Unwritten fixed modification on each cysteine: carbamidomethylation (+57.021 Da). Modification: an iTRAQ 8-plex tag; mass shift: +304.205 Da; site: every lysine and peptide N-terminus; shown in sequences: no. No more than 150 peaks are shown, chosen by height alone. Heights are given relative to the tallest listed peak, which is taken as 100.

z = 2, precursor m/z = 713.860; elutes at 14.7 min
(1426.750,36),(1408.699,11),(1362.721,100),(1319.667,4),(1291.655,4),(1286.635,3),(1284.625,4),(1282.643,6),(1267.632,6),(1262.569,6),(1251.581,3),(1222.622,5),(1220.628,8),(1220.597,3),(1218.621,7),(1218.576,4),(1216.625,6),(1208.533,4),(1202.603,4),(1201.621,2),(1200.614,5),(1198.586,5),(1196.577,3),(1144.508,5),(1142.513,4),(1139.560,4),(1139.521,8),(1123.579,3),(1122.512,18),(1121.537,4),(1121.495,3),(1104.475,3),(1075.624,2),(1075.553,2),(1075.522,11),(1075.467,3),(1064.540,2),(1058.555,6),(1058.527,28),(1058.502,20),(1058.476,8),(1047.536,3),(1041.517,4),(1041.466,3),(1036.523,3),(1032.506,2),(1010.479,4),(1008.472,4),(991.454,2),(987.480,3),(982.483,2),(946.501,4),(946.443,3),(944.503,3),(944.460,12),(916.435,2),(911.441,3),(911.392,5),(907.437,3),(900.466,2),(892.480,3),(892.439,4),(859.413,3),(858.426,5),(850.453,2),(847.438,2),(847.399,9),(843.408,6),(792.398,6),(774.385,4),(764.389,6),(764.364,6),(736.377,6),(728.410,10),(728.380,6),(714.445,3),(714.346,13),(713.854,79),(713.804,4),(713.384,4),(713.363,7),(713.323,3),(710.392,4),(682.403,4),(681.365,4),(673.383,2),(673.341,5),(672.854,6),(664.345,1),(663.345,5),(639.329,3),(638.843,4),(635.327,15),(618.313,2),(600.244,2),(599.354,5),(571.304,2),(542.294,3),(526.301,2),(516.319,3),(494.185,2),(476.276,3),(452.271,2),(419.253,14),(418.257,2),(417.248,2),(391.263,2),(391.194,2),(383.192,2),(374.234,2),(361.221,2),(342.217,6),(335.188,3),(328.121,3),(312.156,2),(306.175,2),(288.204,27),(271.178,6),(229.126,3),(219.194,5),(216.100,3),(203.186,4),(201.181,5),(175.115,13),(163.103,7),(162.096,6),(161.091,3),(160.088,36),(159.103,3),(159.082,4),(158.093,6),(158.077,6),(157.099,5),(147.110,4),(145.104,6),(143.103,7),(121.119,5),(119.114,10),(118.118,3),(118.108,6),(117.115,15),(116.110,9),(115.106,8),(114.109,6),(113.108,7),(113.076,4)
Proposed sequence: NTDEM[Oxidation]VELR
Probability: 0.99
Modified residues: oxidation on M5
Elemental formula: C51[13C]7H99N16[15N]O22S
Monoisotopic mass: 1425.7076 Da
Intensity explained: 24%
Cleavages seen: 7 of 8
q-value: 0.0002
Source protein: Heterogeneous nuclear ribonucleoprotein K (Hnrnpk, P61979)
Protein positions: 38-46
Protein's organism: Mus musculus
Neutral mass: 1425.705 Da
Residues whose order the peaks leave open: L8-R9
Interpreted peaks: y2 (288.204), y3 (417.248), y4 (516.319), y5 (663.345), y6 (792.398), y7 (907.437), y8 (1008.472), b1 (419.253), b3 (635.327), b4 (764.364), b5 (911.392), b6 (1010.479), b7 (1139.521), y1-NH3 (158.093), y2-NH3 (271.178), y5-CH4SO (599.354), y6-H2O (774.385), y8-NH3 (991.454), b3-NH3 (618.313), b7-CH4SO (1075.522), b7-H2O (1121.495), b7-NH3 (1122.512), a1 (391.263), a4 (736.377), a6 (982.483), reporter ion (113.108), reporter ion (114.109), reporter ion (115.106), reporter ion (116.110), reporter ion (117.115), reporter ion (118.108), reporter ion (118.118), reporter ion (119.114), reporter ion (121.119), y5 isotope (664.345)

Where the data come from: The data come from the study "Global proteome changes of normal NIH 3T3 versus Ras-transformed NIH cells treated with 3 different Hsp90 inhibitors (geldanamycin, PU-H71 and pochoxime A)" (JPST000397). Sample: Mus musculus. Recorded for this sample: material: cultured fibroblast cells; time: 24 h treatment; medium: DMEM with 10% fetal bovine serum; mixed in run: normal NIH-3T3 and Ras-transformed NIH-3T3 cells treated with vehicle (DMSO), geldanamycin, PU-H71 or pochoxime A. Proteins were digested with trypsin. The mass spectrometer used for acquisition was TripleTOF 5600.